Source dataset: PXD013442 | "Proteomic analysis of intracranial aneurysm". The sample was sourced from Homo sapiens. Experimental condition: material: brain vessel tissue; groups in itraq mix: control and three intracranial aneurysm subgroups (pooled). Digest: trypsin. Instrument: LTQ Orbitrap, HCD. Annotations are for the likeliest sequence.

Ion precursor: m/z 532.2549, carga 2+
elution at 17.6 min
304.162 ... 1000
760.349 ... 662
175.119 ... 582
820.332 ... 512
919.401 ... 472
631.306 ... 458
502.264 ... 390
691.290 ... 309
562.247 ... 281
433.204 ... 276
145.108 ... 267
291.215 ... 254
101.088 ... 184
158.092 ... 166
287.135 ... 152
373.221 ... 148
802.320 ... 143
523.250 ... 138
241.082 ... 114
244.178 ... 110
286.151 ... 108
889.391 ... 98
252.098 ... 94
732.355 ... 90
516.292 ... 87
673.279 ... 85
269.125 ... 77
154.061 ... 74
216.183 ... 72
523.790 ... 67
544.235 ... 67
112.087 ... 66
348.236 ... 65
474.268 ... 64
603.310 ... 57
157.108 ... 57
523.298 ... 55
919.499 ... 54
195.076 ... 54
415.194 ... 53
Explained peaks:
112.087	immonium R-NH3
145.108	tag ion
157.108	y1-H2O
158.092	y1-NH3
175.119	y1
216.183	a1
244.178	b1
286.151	y2-H2O
287.135	y2-NH3
304.162	y2
373.221	b2
415.194	y3-H2O
433.204	y3
474.268	a3
502.264	b3
523.250	prec-H2O(2+)
544.235	y4-H2O
562.247	y4
603.310	a4
631.306	b4
673.279	y5-H2O
691.290	y5
732.355	a5
760.349	b5
802.320	y6-H2O
820.332	y6
889.391	b6
Interpretation: [iTRAQ4plex]-VEEEEER [99%]
Modified residues: an iTRAQ 4-plex tag on the N-terminus | Elemental formula: C40[13C]3H70N11[15N]O19 | Calculated monoisotopic mass: 1062.4951 Da | Intensity explained: 80% | Cleavages seen: 6 of 6 | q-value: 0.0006 | Neutral mass: 1062.495 Da | Residues the ladder does not order: none